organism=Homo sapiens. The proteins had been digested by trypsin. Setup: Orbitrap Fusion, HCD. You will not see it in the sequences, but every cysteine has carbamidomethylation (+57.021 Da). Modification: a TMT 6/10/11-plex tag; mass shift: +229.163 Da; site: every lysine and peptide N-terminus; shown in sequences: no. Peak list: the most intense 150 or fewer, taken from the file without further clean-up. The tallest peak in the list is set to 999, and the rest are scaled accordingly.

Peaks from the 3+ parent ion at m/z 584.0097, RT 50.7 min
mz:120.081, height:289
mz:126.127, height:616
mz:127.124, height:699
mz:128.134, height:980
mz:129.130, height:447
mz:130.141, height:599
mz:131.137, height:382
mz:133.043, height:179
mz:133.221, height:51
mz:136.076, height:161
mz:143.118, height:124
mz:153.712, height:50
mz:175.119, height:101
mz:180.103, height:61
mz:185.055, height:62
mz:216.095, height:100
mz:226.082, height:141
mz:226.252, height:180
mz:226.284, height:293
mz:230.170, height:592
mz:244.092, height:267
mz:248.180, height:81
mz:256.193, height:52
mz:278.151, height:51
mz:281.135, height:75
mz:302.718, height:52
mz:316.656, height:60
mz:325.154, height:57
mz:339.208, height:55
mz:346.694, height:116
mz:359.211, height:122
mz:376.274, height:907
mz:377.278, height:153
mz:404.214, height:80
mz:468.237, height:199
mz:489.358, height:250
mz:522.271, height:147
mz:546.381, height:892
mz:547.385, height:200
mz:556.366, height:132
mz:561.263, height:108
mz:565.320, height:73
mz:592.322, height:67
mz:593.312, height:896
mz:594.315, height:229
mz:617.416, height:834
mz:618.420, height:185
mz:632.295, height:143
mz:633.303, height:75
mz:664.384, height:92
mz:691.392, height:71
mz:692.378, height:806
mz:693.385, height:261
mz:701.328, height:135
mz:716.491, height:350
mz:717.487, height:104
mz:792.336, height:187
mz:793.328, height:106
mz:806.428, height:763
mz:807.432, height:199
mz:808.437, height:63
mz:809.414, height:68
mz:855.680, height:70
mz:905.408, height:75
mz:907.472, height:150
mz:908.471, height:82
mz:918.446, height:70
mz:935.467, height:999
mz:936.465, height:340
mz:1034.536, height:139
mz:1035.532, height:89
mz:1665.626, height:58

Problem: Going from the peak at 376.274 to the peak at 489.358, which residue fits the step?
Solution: The interval measures 113.084 and matches leucine or isoleucine (L/I), residue mass 113.084.

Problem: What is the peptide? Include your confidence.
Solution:
#1 EYAVNEVVAGIK - 99%

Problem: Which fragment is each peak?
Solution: b6 (935.467), tag reporter (128.134), y1 (376.274), b3 (593.312), y3 (546.381), y4 (617.416), b4 (692.378), b5 (806.428), tag reporter (127.124), tag reporter (126.127), tag reporter (130.141), whole tag (230.170), tag reporter (129.130), tag reporter (131.137), y5 (716.491), b6 iso1 (936.465), int NE (244.092), b4 iso1 (693.385), y2 (489.358), b3 iso1 (594.315), y3 iso1 (547.385), b5 iso1 (807.432), y4 iso1 (618.420), imm. Y (136.076), y1 iso1 (377.278), a6 (907.472), b2 (522.271), int NE-H2O (226.082), b7 (1034.536), b1 (359.211), int NE-CO (216.095), a4 (664.384), b7 iso1 (1035.532), a6 iso1 (908.471), a3 (565.320), b6-NH3 (918.446), b5 iso2 (808.437)

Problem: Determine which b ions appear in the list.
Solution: b1, b2, b3, b4, b5, b6 and b7.

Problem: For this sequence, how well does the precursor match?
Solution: Expected m/z 584.0099; deviation -0.3 ppm.

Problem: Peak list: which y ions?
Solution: y1, y2, y3, y4 and y5.

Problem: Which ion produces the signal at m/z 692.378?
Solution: The ion b4 gives the peak at m/z 692.378; it corresponds to the first 4 residues (EYAV), charge 1+.